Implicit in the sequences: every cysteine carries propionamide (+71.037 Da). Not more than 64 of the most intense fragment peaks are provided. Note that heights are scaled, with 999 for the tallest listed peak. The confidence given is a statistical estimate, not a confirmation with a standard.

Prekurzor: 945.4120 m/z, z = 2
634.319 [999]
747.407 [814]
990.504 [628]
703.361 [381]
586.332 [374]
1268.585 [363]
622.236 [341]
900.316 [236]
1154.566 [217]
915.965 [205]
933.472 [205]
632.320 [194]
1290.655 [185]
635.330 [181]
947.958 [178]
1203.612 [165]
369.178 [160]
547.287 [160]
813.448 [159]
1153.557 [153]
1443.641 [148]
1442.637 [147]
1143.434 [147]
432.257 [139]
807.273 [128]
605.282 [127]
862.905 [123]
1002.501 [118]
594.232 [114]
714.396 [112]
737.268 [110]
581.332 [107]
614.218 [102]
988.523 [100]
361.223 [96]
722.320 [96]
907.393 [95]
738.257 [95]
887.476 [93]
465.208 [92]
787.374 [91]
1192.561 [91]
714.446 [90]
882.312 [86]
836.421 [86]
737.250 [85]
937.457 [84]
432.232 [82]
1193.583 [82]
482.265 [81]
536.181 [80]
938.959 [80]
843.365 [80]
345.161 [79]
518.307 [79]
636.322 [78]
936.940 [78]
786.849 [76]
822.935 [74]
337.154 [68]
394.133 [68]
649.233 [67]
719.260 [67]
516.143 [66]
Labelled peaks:
y(3): 361.223
y(4): 432.257
y(5): 547.287
y(6): 634.319
y(7): 747.407
y(8): 933.472
y(9): 990.504
y(10): 1153.557
y(11): 1268.585
y(12): 1442.637
y(14)^2: 843.365
b(5): 622.236
b(6): 737.250
b(7): 900.316
b(9): 1143.434
b(7)-18: 882.312
a(5): 594.232
y(10)+i: 1154.566
y(12)+i: 1443.641
Plausible peptides:
1. GFDQCDYGWLSDASVR, probability 99%
Mods: only the fixed ones; Elemental formula: C82H116N22O28S; Monoisotopic mass: 1888.8050 Da; Error: +2.3 ppm; Bond coverage: 11 of 15; Protein's organism: Homo sapiens; Observed mass: 1888.809 Da; Cleavage: one end was not made by the enzyme; Residues the ladder does not order: G1-F2, D3-Q4, S14-R16

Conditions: Organism of origin: Homo sapiens. Sample conditions: material: cerebral cortex; clinical group: Alzheimer disease; extract: sarkosyl-insoluble fraction. Digestion was done with trypsin. The instrument in this experiment was timsTOF Pro.